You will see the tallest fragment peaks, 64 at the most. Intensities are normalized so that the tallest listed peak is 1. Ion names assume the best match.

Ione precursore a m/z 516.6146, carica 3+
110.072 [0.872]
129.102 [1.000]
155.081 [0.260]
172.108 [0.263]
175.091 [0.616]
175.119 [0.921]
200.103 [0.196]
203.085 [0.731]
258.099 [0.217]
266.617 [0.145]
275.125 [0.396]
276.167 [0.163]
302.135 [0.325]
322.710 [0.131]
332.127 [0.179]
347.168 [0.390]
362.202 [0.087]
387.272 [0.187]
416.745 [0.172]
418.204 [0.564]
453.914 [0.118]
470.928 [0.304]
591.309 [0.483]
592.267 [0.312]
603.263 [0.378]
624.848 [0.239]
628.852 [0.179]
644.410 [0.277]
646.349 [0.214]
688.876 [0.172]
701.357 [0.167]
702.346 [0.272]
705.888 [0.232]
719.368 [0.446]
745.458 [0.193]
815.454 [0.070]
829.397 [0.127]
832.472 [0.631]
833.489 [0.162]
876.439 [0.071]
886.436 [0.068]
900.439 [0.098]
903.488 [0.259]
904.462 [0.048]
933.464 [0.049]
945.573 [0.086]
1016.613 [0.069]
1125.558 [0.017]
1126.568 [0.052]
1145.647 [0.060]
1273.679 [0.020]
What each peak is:
- Imm-H, 110.072
- y1, 175.119
- b4(2+), 266.617
- b2, 275.125
- b5(2+), 302.135
- y5(2+), 322.710
- y3, 387.272
- y7(2+), 416.745
- y12(3+), 470.928
- b5, 603.263
- y11-NH3(2+), 628.852
- y5, 644.410
- y12(2+), 705.888
- y6, 745.458
- y8, 945.573
- y9, 1016.613
- y10, 1145.647
Peptide: HHQEALSTKEVIR [confident]
Chemical formula: C66H110N22O21
Matched intensity: 36%
Species: Mus musculus
Precursor neutral mass: 1546.822 Da
Order taken from the database: K9-E10, V11-I12

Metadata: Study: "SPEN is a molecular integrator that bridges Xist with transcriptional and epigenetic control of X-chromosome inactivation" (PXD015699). Biological source: Mus musculus. The sample: material: nuclear extract; extract: GFP-trap immunoprecipitate. Digestion: trypsin. For these measurements the instrument was Q Exactive HF-X and fragmentation was done by HCD.